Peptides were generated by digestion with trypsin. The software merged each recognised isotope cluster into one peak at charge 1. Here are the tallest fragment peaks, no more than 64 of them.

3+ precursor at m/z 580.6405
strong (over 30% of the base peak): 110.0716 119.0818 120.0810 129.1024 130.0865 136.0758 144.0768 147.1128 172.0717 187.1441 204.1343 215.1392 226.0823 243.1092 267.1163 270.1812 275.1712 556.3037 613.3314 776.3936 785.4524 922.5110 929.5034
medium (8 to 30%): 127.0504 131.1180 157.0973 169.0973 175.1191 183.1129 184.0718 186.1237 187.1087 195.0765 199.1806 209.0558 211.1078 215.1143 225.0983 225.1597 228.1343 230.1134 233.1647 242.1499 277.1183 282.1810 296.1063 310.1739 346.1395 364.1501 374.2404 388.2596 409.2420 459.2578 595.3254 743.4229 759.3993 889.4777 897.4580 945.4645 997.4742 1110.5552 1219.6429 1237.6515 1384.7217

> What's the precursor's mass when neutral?
Taking the proton mass 1.00728 off the m/z and then multiplying by 3 gives 1738.900 Da.

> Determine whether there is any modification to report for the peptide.
Negative.

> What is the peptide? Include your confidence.
* NGALFESVHGTAPAIAGK (confidence 99%)

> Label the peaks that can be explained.
147.11: y1, 204.13: y2, 275.17: y3, 388.26: y4, 785.45: y9, 922.51: y10, 1237.65: y13, 1384.72: y14, 172.07: b2, 243.11: b3, 129.10: y1-H2O, 130.09: y1-NH3, 186.12: y2-H2O, 187.11: y2-NH3, 1219.64: y13-H2O, 225.10: b3-H2O, 226.08: b3-NH3, 144.08: a2, 215.11: a3, 169.10: internal AP, 230.11: internal GTA, 242.15: internal GAL, 277.12: internal FE, 282.18: internal PAI, 346.14: internal FES-H2O, 364.15: internal FES, 110.07: H immonium, 120.08: F immonium

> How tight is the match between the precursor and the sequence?
theoretical_mz=580.6407; error=-0.3 ppm.

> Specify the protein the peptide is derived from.
Isocitrate dehydrogenase [NAD] subunit, mitochondrial (SFRICE_015578, A0A2H1W2T3, Spodoptera frugiperda), residues 314 to 331; the same sequence is also encoded elsewhere (other genes: 1).

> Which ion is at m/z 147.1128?
For m/z 147.1128, the assignment is y1: the last residue (K), charge 1+.

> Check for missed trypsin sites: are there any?
Zero missed sites.